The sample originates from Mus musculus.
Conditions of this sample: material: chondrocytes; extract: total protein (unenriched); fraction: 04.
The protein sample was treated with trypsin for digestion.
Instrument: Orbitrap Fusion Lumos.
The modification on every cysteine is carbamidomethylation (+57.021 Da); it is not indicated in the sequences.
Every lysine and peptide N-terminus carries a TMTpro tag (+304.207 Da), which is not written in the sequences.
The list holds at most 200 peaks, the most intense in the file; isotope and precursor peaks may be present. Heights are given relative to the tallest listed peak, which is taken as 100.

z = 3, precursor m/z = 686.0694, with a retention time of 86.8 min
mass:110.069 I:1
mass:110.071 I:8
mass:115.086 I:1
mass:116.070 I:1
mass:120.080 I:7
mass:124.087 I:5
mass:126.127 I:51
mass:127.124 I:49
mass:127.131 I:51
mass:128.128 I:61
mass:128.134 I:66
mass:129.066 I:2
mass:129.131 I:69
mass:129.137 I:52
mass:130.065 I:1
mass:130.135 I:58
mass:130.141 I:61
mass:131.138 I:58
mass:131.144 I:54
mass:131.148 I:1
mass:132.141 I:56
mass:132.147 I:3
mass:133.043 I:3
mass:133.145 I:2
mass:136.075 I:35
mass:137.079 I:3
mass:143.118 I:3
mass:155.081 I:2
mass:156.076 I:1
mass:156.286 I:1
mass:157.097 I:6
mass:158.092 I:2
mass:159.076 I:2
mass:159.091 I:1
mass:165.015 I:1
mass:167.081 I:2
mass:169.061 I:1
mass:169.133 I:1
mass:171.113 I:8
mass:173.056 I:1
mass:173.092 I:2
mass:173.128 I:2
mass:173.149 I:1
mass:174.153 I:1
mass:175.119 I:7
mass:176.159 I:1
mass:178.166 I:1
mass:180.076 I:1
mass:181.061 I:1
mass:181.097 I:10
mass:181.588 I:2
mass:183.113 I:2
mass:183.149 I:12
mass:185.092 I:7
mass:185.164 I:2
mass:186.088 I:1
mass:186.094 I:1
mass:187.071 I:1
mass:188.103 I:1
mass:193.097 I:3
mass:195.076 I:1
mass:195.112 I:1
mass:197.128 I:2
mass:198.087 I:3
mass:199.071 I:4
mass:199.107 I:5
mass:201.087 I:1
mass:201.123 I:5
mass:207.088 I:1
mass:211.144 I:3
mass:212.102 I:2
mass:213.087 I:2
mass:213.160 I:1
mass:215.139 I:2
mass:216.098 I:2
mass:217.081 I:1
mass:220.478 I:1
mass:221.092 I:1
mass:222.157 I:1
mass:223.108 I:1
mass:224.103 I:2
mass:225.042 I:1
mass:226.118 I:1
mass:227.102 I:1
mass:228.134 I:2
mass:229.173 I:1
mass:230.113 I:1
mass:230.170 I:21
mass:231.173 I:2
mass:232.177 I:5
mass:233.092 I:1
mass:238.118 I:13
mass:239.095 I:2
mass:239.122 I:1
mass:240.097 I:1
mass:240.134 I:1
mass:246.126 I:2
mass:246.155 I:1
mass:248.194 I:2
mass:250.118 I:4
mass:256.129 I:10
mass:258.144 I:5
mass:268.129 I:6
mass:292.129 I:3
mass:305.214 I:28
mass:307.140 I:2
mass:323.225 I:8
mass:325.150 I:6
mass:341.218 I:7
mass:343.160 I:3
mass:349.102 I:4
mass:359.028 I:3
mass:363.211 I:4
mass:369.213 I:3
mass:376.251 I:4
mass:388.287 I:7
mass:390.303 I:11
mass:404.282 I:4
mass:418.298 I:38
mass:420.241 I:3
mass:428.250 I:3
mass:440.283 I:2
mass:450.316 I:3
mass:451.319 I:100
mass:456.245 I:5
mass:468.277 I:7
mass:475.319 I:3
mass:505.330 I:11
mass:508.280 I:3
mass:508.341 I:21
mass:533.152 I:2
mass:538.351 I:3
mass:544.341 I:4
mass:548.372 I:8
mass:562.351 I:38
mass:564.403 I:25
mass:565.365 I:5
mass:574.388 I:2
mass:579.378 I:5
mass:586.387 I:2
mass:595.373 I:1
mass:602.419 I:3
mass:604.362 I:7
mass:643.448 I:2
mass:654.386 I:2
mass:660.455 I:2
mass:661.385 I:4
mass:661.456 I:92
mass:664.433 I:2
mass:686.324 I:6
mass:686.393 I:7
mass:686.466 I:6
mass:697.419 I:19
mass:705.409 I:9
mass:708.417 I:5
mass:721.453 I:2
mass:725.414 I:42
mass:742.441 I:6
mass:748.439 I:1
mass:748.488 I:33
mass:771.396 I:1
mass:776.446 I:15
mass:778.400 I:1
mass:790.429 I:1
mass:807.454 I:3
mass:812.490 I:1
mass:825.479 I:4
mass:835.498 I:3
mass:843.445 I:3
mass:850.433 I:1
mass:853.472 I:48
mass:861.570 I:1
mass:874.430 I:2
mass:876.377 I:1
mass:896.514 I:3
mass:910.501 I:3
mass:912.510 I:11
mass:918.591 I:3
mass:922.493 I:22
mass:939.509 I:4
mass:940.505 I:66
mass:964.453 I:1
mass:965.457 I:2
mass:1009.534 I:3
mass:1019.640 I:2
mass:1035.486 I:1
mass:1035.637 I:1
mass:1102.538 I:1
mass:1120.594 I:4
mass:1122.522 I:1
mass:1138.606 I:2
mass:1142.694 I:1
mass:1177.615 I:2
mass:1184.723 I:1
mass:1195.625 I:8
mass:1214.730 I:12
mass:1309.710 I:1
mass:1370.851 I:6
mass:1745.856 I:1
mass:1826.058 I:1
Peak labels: y1 +K 451.319; y2 +I 564.403; y3 +P 661.456; y4 +S 748.488; y5 +L 861.570; y6 +G 918.591; y7 +T 1019.640; b1 +I 418.298; b2 +S 505.330; b3 +G 562.351; b4 +Y 725.414; b5 +Q 853.472; b6 +S 940.505; b8 +PT 1138.606; b9 +G 1195.625; y3-H2O 643.448; b3-H2O 544.341; b6-H2O 922.493; b8-H2O 1120.594; b9-H2O 1177.615; a1 390.303; a4 697.419; a5 825.479; a6 912.510; int GL-CO 143.118; int SP-CO 157.097; int TG 159.076; int SP-H2O 167.081; int GL 171.113; int LS-CO 173.128; int PT-H2O 181.097; int LS-H2O 183.113; int PI-CO 183.149; int SP 185.092; int QS-CO 188.103; int GY-CO 193.097; int QS-H2O 198.087; int PT 199.107; int LS 201.123; int PI 211.144; int QS 216.098; int GY 221.092; int PTG-H2O 238.118; int GLS-H2O 240.134; int PTG 256.129; int GLS 258.144; int YQ 292.129; int SPTG 343.160; int PTGL 369.213; int PTGLS 456.245; Y immonium 136.075; cleaved tag 305.214; reporter 126.127; reporter 127.124; reporter 127.131; reporter 128.128; reporter 128.134; reporter 129.131; reporter 129.137; reporter 130.135; reporter 130.141; reporter 131.138; reporter 131.144; reporter 131.148; reporter 132.141; reporter 132.147; reporter 133.145; Y immonium M+1 137.079; int SP M+1 186.094; int PTG-H2O M+1 239.122
Call: ISGYQSPTGLSPIK
Certainty: 99%
Close rivals: none close
Mods: only the fixed ones | Elemental formula: C81[13C]14H156N18[15N]4O27 | Error: +0.1 ppm | Share of listed intensity explained: 79% | Cleavages seen: 13 of 13 | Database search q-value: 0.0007 | Taxon: Mus musculus